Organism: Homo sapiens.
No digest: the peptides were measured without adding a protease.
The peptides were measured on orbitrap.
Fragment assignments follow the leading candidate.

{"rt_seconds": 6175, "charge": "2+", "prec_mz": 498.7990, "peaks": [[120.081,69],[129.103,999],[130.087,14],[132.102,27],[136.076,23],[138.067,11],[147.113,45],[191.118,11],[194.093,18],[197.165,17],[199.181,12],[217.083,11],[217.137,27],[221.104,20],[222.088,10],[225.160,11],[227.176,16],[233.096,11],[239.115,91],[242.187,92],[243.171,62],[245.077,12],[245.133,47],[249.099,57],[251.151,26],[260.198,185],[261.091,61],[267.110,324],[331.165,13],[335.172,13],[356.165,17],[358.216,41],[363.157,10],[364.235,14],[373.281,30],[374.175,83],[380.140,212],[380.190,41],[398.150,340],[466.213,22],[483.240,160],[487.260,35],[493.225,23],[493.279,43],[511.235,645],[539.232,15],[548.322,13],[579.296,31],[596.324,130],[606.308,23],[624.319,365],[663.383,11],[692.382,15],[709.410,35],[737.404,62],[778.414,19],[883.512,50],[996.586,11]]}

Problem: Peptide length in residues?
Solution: The peptide has 8 residues.

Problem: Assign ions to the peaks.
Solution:
y1 132.102
internal-II-CO 199.181
internal-MI-CO 217.137
internal-II 227.176
internal-EM-CO 233.096
a2 239.115
y2-H2O 242.187
y2-NH3 243.171
internal-MI 245.133
b2-H2O 249.099
y2 260.198
internal-EM 261.091
b2 267.110
internal-EMI-H2O 356.165
internal-MII 358.216
y3 373.281
internal-EMI 374.175
b3-H2O 380.140
b3 398.150
a4 483.240
internal-EMII 487.260
b4-H2O 493.225
b4 511.235
a5 596.324
b5-H2O 606.308
b5 624.319
a6 709.410
b6 737.404
precursor 996.586

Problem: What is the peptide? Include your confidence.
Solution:
1. HEMIILKL: high, 99%

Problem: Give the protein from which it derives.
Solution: E3 ubiquitin-protein ligase RNF213 (RNF213, Q63HN8), residues 5134 to 5141.

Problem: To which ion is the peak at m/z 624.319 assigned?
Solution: Assignment for m/z 624.319: b5, i.e. the first 5 residues (HEMII), charge 1+.